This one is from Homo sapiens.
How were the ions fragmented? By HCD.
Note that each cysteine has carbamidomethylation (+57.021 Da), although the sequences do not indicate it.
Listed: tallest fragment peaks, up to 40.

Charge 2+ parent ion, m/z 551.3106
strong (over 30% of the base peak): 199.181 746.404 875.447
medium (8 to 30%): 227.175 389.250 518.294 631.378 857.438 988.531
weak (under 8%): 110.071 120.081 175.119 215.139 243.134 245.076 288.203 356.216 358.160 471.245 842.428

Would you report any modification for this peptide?
No.

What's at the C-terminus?
Residue: arginine (R).

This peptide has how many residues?
Length: 9 residues.

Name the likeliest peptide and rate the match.
ILEDLETLR
Estimated probability: 99%

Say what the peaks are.
- y7, 875.447
- a2, 199.181
- y6, 746.404
- y8, 988.531
- y5, 631.378
- b2, 227.175
- y4, 518.294
- y7-H2O, 857.438
- y3, 389.250
- y1, 175.119
- internal-LE, 243.134
- internal-TL, 215.139
- internal-LED, 358.160
- b4, 471.245
- y2, 288.203
- internal-ED, 245.076
- b3, 356.216

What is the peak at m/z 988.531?
Ion: y8. m/z: 988.531. Corresponds to the last 8 residues (LEDLETLR), charge 1+.

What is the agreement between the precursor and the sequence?
m/z calculated: 551.3111. Resulting error: -1.0 ppm.